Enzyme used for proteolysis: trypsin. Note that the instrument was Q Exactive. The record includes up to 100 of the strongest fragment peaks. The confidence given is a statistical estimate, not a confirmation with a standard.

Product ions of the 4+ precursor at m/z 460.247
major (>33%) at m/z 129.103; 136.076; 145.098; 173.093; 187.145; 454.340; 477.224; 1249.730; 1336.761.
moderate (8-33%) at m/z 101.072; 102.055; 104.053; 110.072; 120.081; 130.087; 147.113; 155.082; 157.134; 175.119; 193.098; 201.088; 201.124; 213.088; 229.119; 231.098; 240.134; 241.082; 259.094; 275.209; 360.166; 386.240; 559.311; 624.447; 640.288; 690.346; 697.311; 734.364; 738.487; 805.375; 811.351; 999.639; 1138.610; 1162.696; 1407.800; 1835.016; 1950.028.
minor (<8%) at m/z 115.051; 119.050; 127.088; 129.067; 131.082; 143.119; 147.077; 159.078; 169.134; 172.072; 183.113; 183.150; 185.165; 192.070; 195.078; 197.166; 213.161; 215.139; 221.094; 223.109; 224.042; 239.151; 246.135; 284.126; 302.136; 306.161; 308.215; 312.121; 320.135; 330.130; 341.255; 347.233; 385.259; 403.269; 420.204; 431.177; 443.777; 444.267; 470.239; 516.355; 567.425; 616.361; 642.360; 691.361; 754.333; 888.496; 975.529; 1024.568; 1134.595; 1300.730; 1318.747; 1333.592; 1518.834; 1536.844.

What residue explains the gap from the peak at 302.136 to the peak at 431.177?
For a gap of 129.041, the match is glutamate (E), with residue mass 129.043.

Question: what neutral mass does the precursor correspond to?
The expression (m/z − 1.00728) × 4 evaluates to 1836.959 Da.

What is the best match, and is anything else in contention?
{"TAEEASSYIRDVIQKK": 0.99}

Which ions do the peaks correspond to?
y1	147.113
y2	275.209
y3	403.269
y4	516.355
y5++	308.215
y7++	443.777
y8	999.639
y9	1162.696
y10	1249.730
y11	1336.761
y12	1407.800
y13	1536.844
b2	173.093
b3	302.136
b4	431.177
y1-H2O	129.103
y1-NH3	130.087
y3-H2O	385.259
y3-NH3	386.240
y10-H2O++	616.361
y11-H2O	1318.747
y13-H2O	1518.834
b2-H2O	155.082
b3-H2O	284.126
a2	145.098
internal AEE-H2O	312.121
internal AEE	330.130
imm. Q	101.072
imm. E	102.055
imm. Y	136.076